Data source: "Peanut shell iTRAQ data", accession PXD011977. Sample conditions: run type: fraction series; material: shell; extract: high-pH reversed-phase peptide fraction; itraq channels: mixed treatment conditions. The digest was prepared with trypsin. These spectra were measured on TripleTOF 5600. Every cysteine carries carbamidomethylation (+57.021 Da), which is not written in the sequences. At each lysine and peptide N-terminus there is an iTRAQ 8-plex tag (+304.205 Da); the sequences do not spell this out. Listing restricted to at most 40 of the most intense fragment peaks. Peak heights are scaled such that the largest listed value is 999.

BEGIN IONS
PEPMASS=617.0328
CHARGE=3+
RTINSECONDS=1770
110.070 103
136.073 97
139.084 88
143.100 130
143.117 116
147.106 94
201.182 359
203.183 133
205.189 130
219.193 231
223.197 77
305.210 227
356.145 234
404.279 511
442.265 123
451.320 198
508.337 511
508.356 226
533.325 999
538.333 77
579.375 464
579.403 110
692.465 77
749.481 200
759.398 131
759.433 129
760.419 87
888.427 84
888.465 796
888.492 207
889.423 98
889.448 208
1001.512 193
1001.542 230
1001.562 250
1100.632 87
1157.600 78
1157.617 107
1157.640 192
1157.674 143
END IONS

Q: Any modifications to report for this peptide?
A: No modification to report.

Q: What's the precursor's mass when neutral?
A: Computed: 1848.077 Da. Method: (m/z − 1.00728) × 3.

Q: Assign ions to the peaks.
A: 451.320 = y(1), 508.337 = y(2), 579.375 = y(3), 692.465 = y(4), 749.481 = y(5), 404.279 = b(1), 533.325 = b(2), 759.433 = b(4), 888.465 = b(5), 1001.542 = b(6), 1100.632 = b(7), 1157.640 = b(8), 356.145 = internal EPE

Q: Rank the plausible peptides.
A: VEPEEIVGIAGK (prob. 99%)

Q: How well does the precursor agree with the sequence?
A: Compared with the calculated m/z (617.0345), the error amounts to -2.8 ppm.

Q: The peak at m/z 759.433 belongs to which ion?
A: m/z 759.433 is b(4): the first 4 residues (VEPE), charge 1+.